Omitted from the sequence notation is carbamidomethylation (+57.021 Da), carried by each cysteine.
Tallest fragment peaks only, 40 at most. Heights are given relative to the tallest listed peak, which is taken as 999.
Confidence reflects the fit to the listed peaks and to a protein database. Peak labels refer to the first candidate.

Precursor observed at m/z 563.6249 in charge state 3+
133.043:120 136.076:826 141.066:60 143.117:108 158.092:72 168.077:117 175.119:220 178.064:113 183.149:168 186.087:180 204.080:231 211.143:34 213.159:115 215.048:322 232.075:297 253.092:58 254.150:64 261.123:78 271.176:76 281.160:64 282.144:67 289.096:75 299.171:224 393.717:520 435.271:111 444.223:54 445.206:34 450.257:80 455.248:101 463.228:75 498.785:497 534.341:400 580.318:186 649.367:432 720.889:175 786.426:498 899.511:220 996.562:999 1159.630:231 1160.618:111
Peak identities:
- 175.119: y1
- 435.271: y3
- 534.341: y4
- 649.367: y5
- 786.426: y6
- 393.717: y6++
- 899.511: y7
- 450.257: y7++
- 996.562: y8
- 498.785: y8++
- 1159.630: y9
- 580.318: y9++
- 232.075: b2
- 158.092: y1-NH3
- 271.176: y2-NH3
- 720.889: y12-NH3++
- 204.080: a2
- 183.149: internal-PL-CO
- 186.087: internal-QG
- 211.143: internal-PL
- 253.092: internal-HD
- 261.123: internal-YP
- 289.096: internal-CQ
- 299.171: internal-QGI
- 463.228: internal-PLHD
- 133.043: imm. C(cam)
- 136.076: imm. Y
Matches:
- ACQGIYPLHDVFIR (99%)
Chemical formula: C77H117N21O20S | Theoretical neutral mass: 1687.8504 Da | Error: +1.4 ppm | Cleavages seen: 9 of 13 | Protein match: Small ribosomal subunit protein eS1 (DPMN_115966, A0A9D4KNV9) | Location: 200-213 | Protein's organism: Dreissena polymorpha

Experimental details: The sample under study is from Dreissena polymorpha. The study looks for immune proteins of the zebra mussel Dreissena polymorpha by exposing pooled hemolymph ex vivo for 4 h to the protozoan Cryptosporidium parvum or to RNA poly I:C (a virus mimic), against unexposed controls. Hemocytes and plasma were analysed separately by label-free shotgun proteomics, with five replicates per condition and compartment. The sample was digested using trypsin. The instrument in this experiment was Q Exactive HF.